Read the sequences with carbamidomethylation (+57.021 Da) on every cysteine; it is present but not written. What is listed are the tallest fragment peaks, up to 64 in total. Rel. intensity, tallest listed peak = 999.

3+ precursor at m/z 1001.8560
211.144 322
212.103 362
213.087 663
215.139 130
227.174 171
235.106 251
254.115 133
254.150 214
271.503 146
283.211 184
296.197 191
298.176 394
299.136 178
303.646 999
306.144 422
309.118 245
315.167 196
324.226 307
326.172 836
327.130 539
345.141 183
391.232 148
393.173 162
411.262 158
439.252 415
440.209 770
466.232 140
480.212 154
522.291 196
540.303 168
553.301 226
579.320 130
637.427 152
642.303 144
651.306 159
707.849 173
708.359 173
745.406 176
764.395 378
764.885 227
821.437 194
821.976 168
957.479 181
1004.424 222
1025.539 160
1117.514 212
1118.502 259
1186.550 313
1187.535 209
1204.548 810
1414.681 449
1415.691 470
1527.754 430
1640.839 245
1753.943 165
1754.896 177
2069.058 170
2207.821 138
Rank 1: ENTLMFMHLSPILLLSLNPDIITGFSS
Est. probability: 90%
Molecular formula: C137H219N31O40S2 | Monoisotopic mass: 3002.5497 Da | Precursor error: -1.2 ppm | Intensity explained: 57% | Cleavages seen: 9 of 26 | From protein: NADH-ubiquinone oxidoreductase chain 4 (MT-ND4, P03905) | Species: Homo sapiens | Order taken from the database: E1-T3, L4-H8, S16-S27
Labelled peaks: b3+ at 345.141, b8+ at 1004.424, b9+ at 1117.514, b10+ at 1204.548, b11++ at 651.306, b12+ at 1414.681, b12++ at 707.849, b13+ at 1527.754, b13++ at 764.395, b14+ at 1640.839, b15+ at 1753.943, y5-H2O+ at 480.212, b3-H2O+ at 327.130, b4-H2O+ at 440.209, b10-H2O+ at 1186.550, b10-NH3+ at 1187.535, b11-H2O++ at 642.303, b18-H2O++ at 1025.539, int(LSP) at 298.176, int(TGF) at 306.144, int(SLN) at 315.167, int(PIL) at 324.226, int(PDI) at 326.172, int(LSPI) at 411.262, int(PDII) at 439.252, int(PDIIT) at 540.303, int(PILLLS) at 637.427, b12+ isotope at 1415.691

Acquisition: The study's record names Caenorhabditis elegans and Homo sapiens. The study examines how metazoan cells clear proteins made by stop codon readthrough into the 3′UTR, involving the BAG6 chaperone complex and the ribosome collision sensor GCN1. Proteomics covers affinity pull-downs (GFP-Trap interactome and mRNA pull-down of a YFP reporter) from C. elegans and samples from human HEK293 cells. The proteins had been digested by trypsin. Recorded with HCD fragmentation (instrument: Q Exactive HF).